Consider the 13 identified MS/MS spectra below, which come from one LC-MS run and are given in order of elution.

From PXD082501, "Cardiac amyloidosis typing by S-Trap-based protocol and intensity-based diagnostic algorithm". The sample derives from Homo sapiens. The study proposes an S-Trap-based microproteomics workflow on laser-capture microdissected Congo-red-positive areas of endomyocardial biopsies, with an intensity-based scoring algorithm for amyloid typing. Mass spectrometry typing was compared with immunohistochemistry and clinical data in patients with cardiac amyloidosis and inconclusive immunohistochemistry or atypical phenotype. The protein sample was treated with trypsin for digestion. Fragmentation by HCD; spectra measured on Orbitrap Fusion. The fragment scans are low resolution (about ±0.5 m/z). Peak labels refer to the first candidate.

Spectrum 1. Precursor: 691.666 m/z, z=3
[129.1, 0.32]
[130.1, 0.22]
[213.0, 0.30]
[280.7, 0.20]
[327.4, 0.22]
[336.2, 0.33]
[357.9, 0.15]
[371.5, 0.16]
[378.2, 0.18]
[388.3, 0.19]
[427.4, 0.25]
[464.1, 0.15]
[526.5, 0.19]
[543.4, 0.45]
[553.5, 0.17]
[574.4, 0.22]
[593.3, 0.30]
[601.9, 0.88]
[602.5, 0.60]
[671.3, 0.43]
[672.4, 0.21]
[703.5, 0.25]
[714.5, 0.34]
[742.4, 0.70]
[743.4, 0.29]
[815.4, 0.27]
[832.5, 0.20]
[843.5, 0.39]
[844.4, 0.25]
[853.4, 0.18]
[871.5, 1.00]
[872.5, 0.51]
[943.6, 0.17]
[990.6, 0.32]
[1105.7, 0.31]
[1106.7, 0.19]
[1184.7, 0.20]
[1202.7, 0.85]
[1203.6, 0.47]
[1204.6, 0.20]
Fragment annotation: 1202.7 -> y10 | 671.3 -> b8 | 427.4 -> b10-H2O²⁺ | 742.4 -> b16-H2O²⁺ | 601.9 -> y10²⁺ or b13²⁺ | 853.4 -> b10-H2O or y7-H2O | 871.5 -> y7 or b10 | 1184.7 -> y10-H2O or b13-H2O | 672.4 -> b8 M+1 | 1203.6 -> y10 M+1
Candidates:
- EGGGGDPTSLNGC(cam)ADLIQRR | probable
Modified residues: carbamidomethylation on C13 | Elemental formula: C82H137N29O32S | Monoisotopic mass: 2071.9705 Da | Cleavages seen: 2 of 19 | Measured neutral mass: 2071.976 Da

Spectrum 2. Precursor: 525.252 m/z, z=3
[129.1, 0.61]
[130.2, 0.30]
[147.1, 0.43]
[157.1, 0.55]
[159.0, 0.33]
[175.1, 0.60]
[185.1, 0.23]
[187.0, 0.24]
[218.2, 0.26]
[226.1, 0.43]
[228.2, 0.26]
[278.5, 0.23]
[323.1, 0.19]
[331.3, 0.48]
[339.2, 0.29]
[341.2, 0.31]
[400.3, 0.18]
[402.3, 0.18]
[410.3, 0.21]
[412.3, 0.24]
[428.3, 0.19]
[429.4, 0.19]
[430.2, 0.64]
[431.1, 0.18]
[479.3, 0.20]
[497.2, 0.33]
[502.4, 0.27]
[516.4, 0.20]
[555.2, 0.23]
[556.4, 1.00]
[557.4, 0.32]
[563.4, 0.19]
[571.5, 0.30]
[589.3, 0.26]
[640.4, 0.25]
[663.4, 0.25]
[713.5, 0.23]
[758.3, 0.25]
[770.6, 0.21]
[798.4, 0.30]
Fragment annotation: 147.1 -> y1 +K | 218.2 -> y2 +A | 331.3 -> y3 +I | 556.4 -> y5 +PQ | 758.3 -> y7 +SD | 157.1 -> b2 +VG | 228.2 -> b3 +A | 430.2 -> b5 +SD | 412.3 -> b5-H2O | 129.1 -> a2 or y1-H2O | 431.1 -> b5 M+1 | 557.4 -> y5 M+1
Candidates:
- VGASDPSDSSDPQIAK | confident
Modified residues: none | Elemental formula: C64H104N18O28 | Monoisotopic mass: 1572.7267 Da | Cleavages seen: 8 of 15 | Measured neutral mass: 1572.734 Da

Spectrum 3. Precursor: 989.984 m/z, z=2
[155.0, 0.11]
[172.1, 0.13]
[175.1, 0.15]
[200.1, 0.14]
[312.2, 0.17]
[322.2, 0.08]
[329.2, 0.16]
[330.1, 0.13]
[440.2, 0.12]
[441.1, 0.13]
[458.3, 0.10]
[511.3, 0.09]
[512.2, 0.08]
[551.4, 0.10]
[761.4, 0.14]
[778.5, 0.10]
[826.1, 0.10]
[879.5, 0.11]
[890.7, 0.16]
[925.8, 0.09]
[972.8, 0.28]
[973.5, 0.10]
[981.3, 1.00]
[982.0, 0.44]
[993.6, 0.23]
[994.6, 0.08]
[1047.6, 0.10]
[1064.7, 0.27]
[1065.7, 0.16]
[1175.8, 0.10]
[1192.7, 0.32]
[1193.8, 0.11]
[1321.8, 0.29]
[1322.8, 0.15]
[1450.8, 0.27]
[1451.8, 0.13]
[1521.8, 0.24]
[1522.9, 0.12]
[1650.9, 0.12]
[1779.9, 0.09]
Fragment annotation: 175.1 -> y1 +R | 322.2 -> y2 +F | 1064.7 -> y9 | 1192.7 -> y10 +Q | 1321.8 -> y11 +E | 1450.8 -> y12 +E | 1521.8 -> y13 +A | 761.4 -> y13²⁺ | 1650.9 -> y14 +E | 826.1 -> y14²⁺ | 1779.9 -> y15 +E | 890.7 -> y15²⁺ | 200.1 -> b2 +QA | 329.2 -> b3 +E | 458.3 -> b4 +E | 1047.6 -> y9-NH3 | 312.2 -> b3-NH3 | 440.2 -> b4-H2O | 441.1 -> b4-NH3 | 511.3 -> b5-H2O | 172.1 -> a2 | 981.3 -> p-H2O²⁺ | 1065.7 -> y9 M+1 | 1193.8 -> y10 M+1 | 1322.8 -> y11 M+1 | 1451.8 -> y12 M+1 | 1522.9 -> y13 M+1
Candidates:
- QAEEAEEQSNVNLSKFR | confident
Modified residues: none | Elemental formula: C82H131N25O32 | Monoisotopic mass: 1977.9392 Da | Cleavages seen: 9 of 16 | Measured neutral mass: 1977.953 Da

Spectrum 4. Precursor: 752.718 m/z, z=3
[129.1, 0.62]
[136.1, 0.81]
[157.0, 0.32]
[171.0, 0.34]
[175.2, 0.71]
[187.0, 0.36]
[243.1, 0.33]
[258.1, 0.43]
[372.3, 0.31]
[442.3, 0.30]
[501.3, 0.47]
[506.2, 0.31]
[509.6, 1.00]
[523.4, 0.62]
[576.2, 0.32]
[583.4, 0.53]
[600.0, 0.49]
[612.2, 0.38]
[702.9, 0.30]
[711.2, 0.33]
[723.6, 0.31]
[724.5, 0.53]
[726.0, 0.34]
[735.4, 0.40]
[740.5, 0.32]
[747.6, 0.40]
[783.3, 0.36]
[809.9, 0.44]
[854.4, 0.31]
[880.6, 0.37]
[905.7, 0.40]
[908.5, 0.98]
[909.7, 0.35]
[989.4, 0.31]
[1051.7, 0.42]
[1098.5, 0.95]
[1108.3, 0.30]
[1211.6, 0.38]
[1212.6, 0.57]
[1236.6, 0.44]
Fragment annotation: 175.2 -> y1 +R | 612.2 -> y4 +YNC(cam) | 783.3 -> y6 +GN | 854.4 -> y7 +A | 1098.5 -> y9 +ED | 1211.6 -> y10 +L | 723.6 -> b6 | 908.5 -> b8 +NA | 523.4 -> b9²⁺ +H | 129.1 -> a1 | 136.1 -> imm. Y | 909.7 -> b8 M+1
Candidates:
- RILVIQNAHLEDAGNYNC(cam)R | confident
Modified residues: carbamidomethylation on C18 | Elemental formula: C95H154N32O30S | Monoisotopic mass: 2255.1229 Da | Cleavages seen: 8 of 18 | Measured neutral mass: 2255.132 Da

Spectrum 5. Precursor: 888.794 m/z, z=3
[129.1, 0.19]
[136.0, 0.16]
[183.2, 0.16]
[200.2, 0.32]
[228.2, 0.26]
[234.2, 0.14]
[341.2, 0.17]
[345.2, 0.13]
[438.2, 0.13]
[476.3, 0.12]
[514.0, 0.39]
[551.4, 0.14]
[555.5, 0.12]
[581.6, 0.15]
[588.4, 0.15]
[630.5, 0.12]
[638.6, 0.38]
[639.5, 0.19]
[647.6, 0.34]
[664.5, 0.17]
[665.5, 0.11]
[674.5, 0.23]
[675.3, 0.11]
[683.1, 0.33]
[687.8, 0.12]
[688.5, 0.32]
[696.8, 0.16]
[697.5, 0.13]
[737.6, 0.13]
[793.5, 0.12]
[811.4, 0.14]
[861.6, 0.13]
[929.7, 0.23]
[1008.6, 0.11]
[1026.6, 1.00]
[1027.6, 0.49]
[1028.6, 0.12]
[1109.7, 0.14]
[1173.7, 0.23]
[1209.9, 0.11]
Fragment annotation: 234.2 -> y2 +SK | 476.3 -> y4 +IE | 929.7 -> y8 | 1026.6 -> y9 +P | 514.0 -> y9²⁺ | 1173.7 -> y10 +M(ox) | 228.2 -> b2 +QV | 341.2 -> b3 +L | 647.6 -> b11²⁺ | 696.8 -> b12²⁺ +V | 129.1 -> y1-H2O | 345.2 -> y3-H2O | 1008.6 -> y9-H2O | 638.6 -> b11-H2O²⁺ | 737.6 -> b13-H2O²⁺ | 200.2 -> a2 | 1027.6 -> y9 M+1
Candidates:
- QVLLKEEHSDNVVM(ox)PPDQIIESK | probable
Modified residues: oxidation on M14 | Elemental formula: C115H190N30O40S | Monoisotopic mass: 2663.3476 Da | Cleavages seen: 9 of 22 | Measured neutral mass: 2663.360 Da

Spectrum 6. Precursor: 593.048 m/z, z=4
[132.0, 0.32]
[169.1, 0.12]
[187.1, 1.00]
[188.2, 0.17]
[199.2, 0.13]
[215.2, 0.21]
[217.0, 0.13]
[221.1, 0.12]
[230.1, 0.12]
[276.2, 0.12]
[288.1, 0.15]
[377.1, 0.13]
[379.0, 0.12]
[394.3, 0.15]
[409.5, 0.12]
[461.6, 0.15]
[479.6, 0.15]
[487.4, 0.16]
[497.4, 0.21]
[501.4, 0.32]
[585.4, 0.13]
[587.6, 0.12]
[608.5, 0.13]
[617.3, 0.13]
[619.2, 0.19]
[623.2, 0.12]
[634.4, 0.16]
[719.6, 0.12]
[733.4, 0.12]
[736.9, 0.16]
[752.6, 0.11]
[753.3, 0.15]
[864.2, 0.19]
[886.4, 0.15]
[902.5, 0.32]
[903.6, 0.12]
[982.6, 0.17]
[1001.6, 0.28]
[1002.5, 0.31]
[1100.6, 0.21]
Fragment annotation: 132.0 -> y1 +L | 497.4 -> y4 +HEV | 753.3 -> y6 +QQ | 982.6 -> y8 +TQ | 215.2 -> b2 +TI | 902.5 -> b8 | 1001.6 -> b9 +V | 501.4 -> b9²⁺ | 1100.6 -> b10 +V | 585.4 -> b11-H2O²⁺ | 864.2 -> b16-H2O²⁺ | 187.1 -> a2 | 903.6 -> b8 M+1
Candidates:
- TIETRDGEVVSEATQQQHEVL | probable
Modified residues: none | Elemental formula: C98H161N29O39 | Monoisotopic mass: 2368.1506 Da | Cleavages seen: 8 of 20 | Measured neutral mass: 2368.163 Da

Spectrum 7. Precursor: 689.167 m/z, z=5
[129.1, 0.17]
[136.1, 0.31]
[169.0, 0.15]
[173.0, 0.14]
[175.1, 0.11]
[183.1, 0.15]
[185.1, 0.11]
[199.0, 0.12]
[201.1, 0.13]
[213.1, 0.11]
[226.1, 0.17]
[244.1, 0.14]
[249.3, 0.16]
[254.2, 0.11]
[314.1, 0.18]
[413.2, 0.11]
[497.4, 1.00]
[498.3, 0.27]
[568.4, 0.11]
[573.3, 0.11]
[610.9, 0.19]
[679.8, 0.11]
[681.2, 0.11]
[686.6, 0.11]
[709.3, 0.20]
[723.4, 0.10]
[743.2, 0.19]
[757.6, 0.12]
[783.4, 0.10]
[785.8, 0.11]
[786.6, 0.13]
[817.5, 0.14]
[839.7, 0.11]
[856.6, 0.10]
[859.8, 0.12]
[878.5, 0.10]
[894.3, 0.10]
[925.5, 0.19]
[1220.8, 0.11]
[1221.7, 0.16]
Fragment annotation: 497.4 -> y4 | 249.3 -> y4²⁺ | 709.3 -> y6 +PD | 925.5 -> y8 +SE | 568.4 -> y10²⁺ +PL | 859.8 -> y16²⁺ | 785.8 -> y22³⁺ | 201.1 -> b2 +VT | 129.1 -> y1-H2O | 183.1 -> b2-H2O | 173.0 -> a2 | 244.1 -> a3 | 136.1 -> imm. Y | 498.3 -> y4 M+1
Candidates:
- VTAVNEYGPGVPTDVPKPVLASDPLSEPDPPRK | probable
Modified residues: none | Elemental formula: C154H245N39O50 | Monoisotopic mass: 3440.7828 Da | Cleavages seen: 7 of 32 | Measured neutral mass: 3440.799 Da

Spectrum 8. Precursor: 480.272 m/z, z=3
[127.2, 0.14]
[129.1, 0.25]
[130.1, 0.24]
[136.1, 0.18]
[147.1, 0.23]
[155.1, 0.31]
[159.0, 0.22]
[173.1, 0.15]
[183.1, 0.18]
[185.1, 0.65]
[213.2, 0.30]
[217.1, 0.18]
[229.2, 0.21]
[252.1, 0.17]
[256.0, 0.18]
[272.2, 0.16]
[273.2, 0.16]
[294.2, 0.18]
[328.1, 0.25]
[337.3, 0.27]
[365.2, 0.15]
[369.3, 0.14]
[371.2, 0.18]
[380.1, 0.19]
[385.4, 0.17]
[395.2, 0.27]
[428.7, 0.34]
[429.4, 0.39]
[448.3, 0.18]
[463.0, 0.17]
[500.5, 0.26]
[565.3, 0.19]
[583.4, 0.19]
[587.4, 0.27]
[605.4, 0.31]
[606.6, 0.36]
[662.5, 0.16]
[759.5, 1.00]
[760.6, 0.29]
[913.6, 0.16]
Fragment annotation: 147.1 -> y1 +K | 294.2 -> y2 +F | 395.2 -> y3 +T | 605.4 -> y5 +PI | 662.5 -> y6 +G | 759.5 -> y7 +P | 428.7 -> y8²⁺ +P | 913.6 -> y9 +G | 213.2 -> b2 +VL | 328.1 -> b3 +D | 583.4 -> b6 +TPG | 129.1 -> y1-H2O | 587.4 -> y5-H2O | 448.3 -> y9-H2O²⁺ | 565.3 -> b6-H2O | 185.1 -> a2 | 380.1 -> y7²⁺ or b8-H2O²⁺ | 760.6 -> y7 M+1
Candidates:
- VLDTPGPPGPITFK | confident
Modified residues: none | Elemental formula: C68H107N15O19 | Monoisotopic mass: 1437.7868 Da | Cleavages seen: 10 of 13 | Measured neutral mass: 1437.794 Da

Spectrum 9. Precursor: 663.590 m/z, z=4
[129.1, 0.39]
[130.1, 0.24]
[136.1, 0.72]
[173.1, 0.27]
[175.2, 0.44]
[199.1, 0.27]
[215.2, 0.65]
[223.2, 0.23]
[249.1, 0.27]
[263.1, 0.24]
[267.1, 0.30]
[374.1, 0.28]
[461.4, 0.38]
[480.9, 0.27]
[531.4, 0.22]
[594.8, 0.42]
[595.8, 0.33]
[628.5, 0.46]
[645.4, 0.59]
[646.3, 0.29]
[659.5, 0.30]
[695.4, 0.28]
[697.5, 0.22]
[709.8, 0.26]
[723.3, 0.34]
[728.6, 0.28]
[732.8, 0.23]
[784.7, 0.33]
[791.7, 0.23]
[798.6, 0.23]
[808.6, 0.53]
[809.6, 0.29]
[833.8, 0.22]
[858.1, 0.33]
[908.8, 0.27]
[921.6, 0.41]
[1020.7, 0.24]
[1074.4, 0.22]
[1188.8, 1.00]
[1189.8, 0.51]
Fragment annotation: 175.2 -> y1 +R | 531.4 -> y4 +LKD | 645.4 -> y5 +N | 808.6 -> y6 +Y | 921.6 -> y7 +L | 461.4 -> y7²⁺ | 1020.7 -> y8 +V | 1188.8 -> y10 +PA | 784.7 -> y13²⁺ +LHE | 858.1 -> y14²⁺ +F | 908.8 -> y15²⁺ +T | 1074.4 -> y18²⁺ +AM(ox)L | 723.3 -> b6 | 732.8 -> b12²⁺ | 215.2 -> a2 | 695.4 -> a6 | 136.1 -> imm. Y | 646.3 -> y5 M+1 | 809.6 -> y6 M+1 | 1189.8 -> y10 M+1
Candidates:
- IEDM(ox)AM(ox)LTFLHEPAVLYNLKDR | confident
Modified residues: oxidation on M4 and oxidation on M6 | Elemental formula: C118H187N29O36S2 | Monoisotopic mass: 2650.3135 Da | Cleavages seen: 12 of 21 | Measured neutral mass: 2650.331 Da

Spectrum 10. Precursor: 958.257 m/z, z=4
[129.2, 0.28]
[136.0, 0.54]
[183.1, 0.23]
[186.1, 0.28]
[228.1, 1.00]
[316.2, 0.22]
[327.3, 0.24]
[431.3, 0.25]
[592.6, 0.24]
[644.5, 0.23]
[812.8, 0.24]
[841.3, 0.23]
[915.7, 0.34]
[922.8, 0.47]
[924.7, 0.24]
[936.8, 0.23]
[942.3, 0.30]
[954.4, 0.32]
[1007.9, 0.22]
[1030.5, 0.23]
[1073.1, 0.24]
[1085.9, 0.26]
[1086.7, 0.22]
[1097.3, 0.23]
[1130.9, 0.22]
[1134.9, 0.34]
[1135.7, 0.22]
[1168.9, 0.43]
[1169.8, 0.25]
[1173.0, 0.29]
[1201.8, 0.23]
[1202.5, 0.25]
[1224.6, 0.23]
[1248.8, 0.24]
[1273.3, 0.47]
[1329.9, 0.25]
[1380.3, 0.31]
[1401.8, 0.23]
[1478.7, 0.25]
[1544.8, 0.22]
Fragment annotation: 431.3 -> y4 | 644.5 -> y6 +NV | 915.7 -> y9 +TVA | 1248.8 -> y12 +YGI | 1173.0 -> y22²⁺ | 1134.9 -> y32³⁺ | 1168.9 -> y33³⁺ +T | 1201.8 -> y34³⁺ +V | 228.1 -> b2 +IN | 327.3 -> b3 +V | 1401.8 -> b26²⁺ | 129.2 -> y1-H2O | 136.0 -> imm. Y
Candidates:
- INVTDSLDLTTLSIKETHKDDGGQYGITVANVVGQK | probable
Modified residues: none | Elemental formula: C165H273N45O59 | Monoisotopic mass: 3828.9745 Da | Cleavages seen: 9 of 35 | Measured neutral mass: 3828.999 Da

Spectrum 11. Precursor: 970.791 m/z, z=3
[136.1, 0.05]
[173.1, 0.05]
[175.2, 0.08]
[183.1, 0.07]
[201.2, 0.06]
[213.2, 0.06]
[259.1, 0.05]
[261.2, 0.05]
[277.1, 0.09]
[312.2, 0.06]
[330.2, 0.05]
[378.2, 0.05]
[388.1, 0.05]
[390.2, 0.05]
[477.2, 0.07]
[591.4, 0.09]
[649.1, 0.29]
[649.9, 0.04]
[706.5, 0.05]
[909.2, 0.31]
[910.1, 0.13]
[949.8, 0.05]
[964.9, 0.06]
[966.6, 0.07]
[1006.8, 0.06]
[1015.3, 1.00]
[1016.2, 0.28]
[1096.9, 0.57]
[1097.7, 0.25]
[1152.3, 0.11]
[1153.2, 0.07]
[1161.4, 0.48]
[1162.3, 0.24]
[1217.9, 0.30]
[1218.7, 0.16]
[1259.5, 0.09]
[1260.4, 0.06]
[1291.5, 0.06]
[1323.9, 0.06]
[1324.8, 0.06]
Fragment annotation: 175.2 -> y1 +R | 591.4 -> y5 | 649.1 -> y10²⁺ | 706.5 -> y11²⁺ +D | 909.2 -> y14²⁺ +YEL | 966.6 -> y15²⁺ +D | 1015.3 -> y16²⁺ +P | 1096.9 -> y17²⁺ +Y | 1161.4 -> y18²⁺ +E | 1217.9 -> y19²⁺ +L | 1291.5 -> y20²⁺ +M(ox) | 201.2 -> b2 +VT | 330.2 -> b3 +E | 477.2 -> b4 +M(ox) | 183.1 -> b2-H2O | 312.2 -> b3-H2O | 173.1 -> a2 | 1152.3 -> y18-H2O²⁺ or b18-NH3²⁺ | 964.9 -> p-H2O³⁺ | 136.1 -> imm. Y
Candidates:
- VTEM(ox)LEYPDYELDERYQEGIFVR | confident
Modified residues: oxidation on M4 | Elemental formula: C130H192N30O44S | Monoisotopic mass: 2909.3429 Da | Cleavages seen: 12 of 22 | Measured neutral mass: 2909.351 Da

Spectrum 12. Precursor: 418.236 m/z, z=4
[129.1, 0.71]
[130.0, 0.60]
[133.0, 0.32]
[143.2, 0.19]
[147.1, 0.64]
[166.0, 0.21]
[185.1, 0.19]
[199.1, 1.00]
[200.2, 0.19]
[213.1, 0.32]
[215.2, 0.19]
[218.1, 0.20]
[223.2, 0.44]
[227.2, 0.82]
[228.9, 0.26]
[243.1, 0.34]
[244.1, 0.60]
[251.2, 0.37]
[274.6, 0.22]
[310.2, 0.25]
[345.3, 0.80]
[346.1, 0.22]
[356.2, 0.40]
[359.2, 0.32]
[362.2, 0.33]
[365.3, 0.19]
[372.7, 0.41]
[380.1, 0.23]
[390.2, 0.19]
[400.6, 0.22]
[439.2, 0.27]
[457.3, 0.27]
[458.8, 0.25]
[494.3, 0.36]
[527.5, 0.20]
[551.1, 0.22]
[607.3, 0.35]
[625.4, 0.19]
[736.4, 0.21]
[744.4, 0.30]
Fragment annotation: 147.1 -> y1 +K | 218.1 -> y2 +A | 365.3 -> y3 +F | 494.3 -> y4 +E | 607.3 -> y5 +L | 744.4 -> y6 +H | 372.7 -> y6²⁺ | 551.1 -> y9²⁺ +DQL | 227.2 -> b2 +LL | 356.2 -> b3 +E | 457.3 -> b4 +T | 129.1 -> y1-H2O | 199.1 -> a2 | 439.2 -> y11³⁺ or b4-H2O
Candidates:
- LLETIDQLHLEFAK | confident
Modified residues: none | Elemental formula: C77H124N18O23 | Monoisotopic mass: 1668.9087 Da | Cleavages seen: 10 of 13 | Measured neutral mass: 1668.915 Da

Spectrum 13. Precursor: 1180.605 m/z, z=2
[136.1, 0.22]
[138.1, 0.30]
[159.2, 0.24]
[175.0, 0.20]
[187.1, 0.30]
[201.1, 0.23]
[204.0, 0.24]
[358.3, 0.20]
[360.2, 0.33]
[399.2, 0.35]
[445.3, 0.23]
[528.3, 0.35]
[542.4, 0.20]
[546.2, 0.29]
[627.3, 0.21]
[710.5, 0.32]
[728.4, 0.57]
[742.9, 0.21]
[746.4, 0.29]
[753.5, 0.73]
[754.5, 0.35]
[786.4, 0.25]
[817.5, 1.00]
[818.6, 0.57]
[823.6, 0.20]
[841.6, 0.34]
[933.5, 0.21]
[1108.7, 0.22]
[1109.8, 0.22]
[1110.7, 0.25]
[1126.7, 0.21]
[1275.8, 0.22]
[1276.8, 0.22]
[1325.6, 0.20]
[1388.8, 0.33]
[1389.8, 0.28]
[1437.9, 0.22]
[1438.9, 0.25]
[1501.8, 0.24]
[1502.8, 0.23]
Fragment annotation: 445.3 -> y4 | 817.5 -> y7 +PQM(ox) | 1275.8 -> y11 | 1388.8 -> y12 +I | 1501.8 -> y13 +I | 187.1 -> b2 +SV | 546.2 -> b5 +TEE | 746.4 -> b7 +VT | 399.2 -> b4-H2O | 528.3 -> b5-H2O | 627.3 -> b6-H2O | 728.4 -> b7-H2O | 841.6 -> b8-H2O | 159.2 -> a2 | 818.6 -> y7 M+1 | 1389.8 -> y12 M+1 | 1502.8 -> y13 M+1
Candidates:
- SVTEEVTIIIEDVDPQM(ox)ANLK | probable
Modified residues: oxidation on M17 | Elemental formula: C101H170N24O38S | Monoisotopic mass: 2359.1829 Da | Cleavages seen: 8 of 20 | Measured neutral mass: 2359.195 Da